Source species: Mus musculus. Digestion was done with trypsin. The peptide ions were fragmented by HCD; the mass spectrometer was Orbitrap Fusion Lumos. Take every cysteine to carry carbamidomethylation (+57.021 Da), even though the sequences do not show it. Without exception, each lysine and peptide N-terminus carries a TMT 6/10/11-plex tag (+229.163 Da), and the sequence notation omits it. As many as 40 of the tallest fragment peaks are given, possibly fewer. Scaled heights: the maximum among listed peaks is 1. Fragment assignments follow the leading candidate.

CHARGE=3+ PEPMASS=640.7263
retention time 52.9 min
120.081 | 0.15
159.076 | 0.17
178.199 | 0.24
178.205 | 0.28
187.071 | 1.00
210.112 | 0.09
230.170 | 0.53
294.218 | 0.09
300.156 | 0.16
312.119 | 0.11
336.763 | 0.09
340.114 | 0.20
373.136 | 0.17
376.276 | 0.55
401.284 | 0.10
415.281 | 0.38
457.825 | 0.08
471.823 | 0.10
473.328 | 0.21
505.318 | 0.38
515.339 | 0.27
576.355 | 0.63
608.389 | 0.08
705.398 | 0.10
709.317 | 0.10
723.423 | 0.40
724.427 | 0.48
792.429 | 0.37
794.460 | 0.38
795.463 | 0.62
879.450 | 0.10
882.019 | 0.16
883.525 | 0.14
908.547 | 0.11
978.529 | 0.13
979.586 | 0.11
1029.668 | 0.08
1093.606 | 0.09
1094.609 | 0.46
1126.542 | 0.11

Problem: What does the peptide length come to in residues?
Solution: Residue count: 11.

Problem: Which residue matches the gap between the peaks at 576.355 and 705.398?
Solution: Difference 129.043, in line with glutamate (E) (residue mass 129.043).

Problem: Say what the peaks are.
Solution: 376.28 y1; 505.32 y2; 576.36 y3; 705.40 y4; 792.43 y5; 978.53 y7; 294.22 b1++; 415.28 b3++; 471.82 b4++; 1029.67 b5; 515.34 b5++; 608.39 b7++; 230.17 tag ion

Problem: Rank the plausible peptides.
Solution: KIEISVSEAEK (confidence 99%)

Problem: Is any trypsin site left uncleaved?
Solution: Yes, 1; the enzyme did not cut after K1.

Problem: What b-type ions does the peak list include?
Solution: b1, b3, b4, b5 and b7.

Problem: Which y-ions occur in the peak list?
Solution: y1, y2, y3, y4, y5 and y7.

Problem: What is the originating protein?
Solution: Sorting nexin-4 (Snx4, Q91YJ2), residues 57 to 67 (not unique: other genes encoding it, 1).